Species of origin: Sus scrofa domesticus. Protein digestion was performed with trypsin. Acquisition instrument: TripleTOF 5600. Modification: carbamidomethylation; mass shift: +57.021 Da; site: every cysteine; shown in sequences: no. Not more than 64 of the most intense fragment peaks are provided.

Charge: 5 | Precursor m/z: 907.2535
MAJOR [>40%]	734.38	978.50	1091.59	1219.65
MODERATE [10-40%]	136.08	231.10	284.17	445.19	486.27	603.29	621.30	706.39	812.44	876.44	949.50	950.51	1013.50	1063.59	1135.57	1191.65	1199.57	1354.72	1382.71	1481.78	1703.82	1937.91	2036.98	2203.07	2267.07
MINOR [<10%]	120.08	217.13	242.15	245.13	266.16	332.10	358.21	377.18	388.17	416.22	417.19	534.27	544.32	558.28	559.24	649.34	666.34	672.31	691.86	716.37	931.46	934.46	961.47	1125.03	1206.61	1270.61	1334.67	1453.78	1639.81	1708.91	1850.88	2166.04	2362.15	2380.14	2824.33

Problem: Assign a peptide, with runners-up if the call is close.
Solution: RTFESLPFLQYVNLGCNLITEVSFGTFQAWHGM(ox)QFLHK
Match confidence: almost certain

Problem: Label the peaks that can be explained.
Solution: 734.38 -> b6, 978.50 -> b8, 1219.65 -> b10, 1091.59 -> b9, 950.51 -> a8, 706.39 -> a6, 1063.59 -> a9, 2267.07 -> y19, 1937.91 -> y16, 1013.50 -> y8, 1382.71 -> b11, 876.44 -> y7, 621.30 -> b5, 812.44 -> y7-CH4SO, 1481.78 -> b12, 1191.65 -> a10, 1135.57 -> y9-CH4SO, 1703.82 -> y14, 486.27 -> internal PFLQ, 1199.57 -> y9, 136.08 -> Y immonium, 2203.07 -> y19-CH4SO, 284.17 -> y2, 949.50 -> y8-CH4SO, 231.10 -> internal TE, 445.19 -> internal NLGC, 2036.98 -> y17, 603.29 -> b5-H2O, 2166.04 -> y18, 1270.61 -> y10, 2380.14 -> y20, 1639.81 -> y14-CH4SO, 1708.91 -> b14, 120.08 -> F immonium, 245.13 -> internal PF, 716.37 -> b6-H2O, 2824.33 -> y24, 332.10 -> internal GCN, 1206.61 -> y10-CH4SO, 417.19 -> internal TEVS, 377.18 -> internal YVN, 534.27 -> b4, 217.13 -> internal PF-CO, 649.34 -> internal PFLQY, 416.22 -> b7++, 961.47 -> b8-NH3, 691.86 -> b11++, 1334.67 -> y11-CH4SO, 1453.78 -> a12, 544.32 -> y4, 266.16 -> y2-H2O, 358.21 -> internal LPF, 2362.15 -> y20-H2O, 242.15 -> internal LQ, 1850.88 -> y15, 1125.03 -> y19-H2O++

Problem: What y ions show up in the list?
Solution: y2, y4, y7, y8, y9, y10, y14, y15, y16, y17, y18, y19, y20 and y24.

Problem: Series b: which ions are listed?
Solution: b4, b5, b6, b7, b8, b9, b10, b11, b12 and b14.